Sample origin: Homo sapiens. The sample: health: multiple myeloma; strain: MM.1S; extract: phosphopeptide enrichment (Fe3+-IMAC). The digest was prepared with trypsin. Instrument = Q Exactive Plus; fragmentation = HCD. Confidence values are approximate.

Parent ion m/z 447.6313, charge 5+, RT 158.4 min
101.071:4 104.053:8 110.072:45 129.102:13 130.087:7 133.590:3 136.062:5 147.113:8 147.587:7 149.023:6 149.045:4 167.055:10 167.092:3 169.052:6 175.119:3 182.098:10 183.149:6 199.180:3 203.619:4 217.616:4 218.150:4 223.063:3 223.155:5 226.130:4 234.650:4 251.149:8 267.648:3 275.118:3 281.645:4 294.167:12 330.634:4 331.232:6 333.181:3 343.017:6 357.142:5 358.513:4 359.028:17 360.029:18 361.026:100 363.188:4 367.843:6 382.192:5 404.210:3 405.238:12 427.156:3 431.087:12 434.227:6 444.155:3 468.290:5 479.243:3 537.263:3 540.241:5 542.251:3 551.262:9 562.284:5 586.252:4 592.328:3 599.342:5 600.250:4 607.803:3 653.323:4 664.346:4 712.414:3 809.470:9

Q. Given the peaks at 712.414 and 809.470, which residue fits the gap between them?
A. The observed gap, 97.056, agrees with the residue mass of proline (P), 97.053.

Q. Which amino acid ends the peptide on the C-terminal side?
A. Lysine, K.

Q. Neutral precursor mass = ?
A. 2233.120 Da, obtained as 5 × (m/z − 1.00728).

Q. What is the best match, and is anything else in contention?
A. RHS(ph)AQLSSDHIIPLMHLAK - 99%

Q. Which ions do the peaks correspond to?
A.
y(1) +K: 147.113
y(2) +A: 218.150
y(3) +L: 331.232
y(4) +H: 468.290
y(4) 2+: 234.650
y(6) +LM: 712.414
y(7) +P: 809.470
y(7) 2+: 405.238
b(2) +RH: 294.167
b(2) 2+: 147.587
b(5) 2+ +S(ph)AQ: 330.634
b(10) 2+: 600.250
y(1)-H2O: 129.102
y(1)-NH3: 130.087
b(3)-H3PO4: 363.188
b(3)-H3PO4 2+: 182.098
b(4)-H3PO4: 434.227
b(4)-H3PO4 2+: 217.616
b(5)-H3PO4: 562.284
b(5)-H3PO4 2+: 281.645
b(10)-H3PO4 2+: 551.262
b(11)-H3PO4 2+: 607.803
b(12)-H3PO4 2+: 664.346
LMH internal: 382.192
SSDH internal: 427.156
PLMH internal: 479.243
PLMHL internal: 592.328
immonium Q: 101.071
immonium M: 104.053
immonium H: 110.072

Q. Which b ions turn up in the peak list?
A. b2, b5 and b10.

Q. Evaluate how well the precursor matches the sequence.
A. Compared with the calculated m/z (447.6311), the error amounts to +0.5 ppm.

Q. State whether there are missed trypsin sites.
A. Yes, 1: after R1.

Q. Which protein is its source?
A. Zinc finger protein 106 (ZNF106, Q9H2Y7), residues 935 to 953.